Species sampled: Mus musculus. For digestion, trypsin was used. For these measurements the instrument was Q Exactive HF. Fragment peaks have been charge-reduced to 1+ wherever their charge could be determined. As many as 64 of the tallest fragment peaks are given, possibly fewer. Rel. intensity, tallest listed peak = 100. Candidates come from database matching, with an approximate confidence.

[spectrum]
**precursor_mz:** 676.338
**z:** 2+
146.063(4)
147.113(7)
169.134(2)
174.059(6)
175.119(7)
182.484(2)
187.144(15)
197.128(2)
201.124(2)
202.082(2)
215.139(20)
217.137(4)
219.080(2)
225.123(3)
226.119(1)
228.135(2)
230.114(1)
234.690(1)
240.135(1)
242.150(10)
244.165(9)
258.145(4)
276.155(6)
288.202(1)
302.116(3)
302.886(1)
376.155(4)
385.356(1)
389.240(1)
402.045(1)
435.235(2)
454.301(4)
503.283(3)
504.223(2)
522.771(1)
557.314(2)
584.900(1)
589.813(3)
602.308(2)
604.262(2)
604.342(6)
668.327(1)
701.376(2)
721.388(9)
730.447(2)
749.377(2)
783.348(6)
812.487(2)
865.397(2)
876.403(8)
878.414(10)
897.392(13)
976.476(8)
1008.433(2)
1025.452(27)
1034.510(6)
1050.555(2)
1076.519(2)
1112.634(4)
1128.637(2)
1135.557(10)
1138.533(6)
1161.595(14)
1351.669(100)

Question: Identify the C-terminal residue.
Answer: That is lysine (K).

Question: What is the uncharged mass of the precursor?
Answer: Computed: 1350.661 Da. Method: (m/z − 1.00728) × 2.

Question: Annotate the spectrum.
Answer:
147.113 → y1 +K
276.155 → y2 +E
389.240 → y3 +L
503.283 → y4 +N
721.388 → y6 +AF
1050.555 → y9 +SNK
589.813 → y10^2 +Q
174.059 → b1 +[+42.0106]-M
302.116 → b2 +Q
1076.519 → b9
258.145 → y2-H2O
1161.595 → y10-NH3
146.063 → a1
1351.669 → precursor

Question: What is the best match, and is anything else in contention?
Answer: [+42.0106]-MQSNKAFNLEK
Assignment confidence: 99%
Other possibilities: none

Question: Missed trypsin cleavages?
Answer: The count is 1, after K5.

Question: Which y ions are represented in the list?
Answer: y1, y2, y3, y4, y6, y9 and y10.

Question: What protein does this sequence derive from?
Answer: Non-POU domain-containing octamer-binding protein (Nono, Q99K48), residues 1 to 11.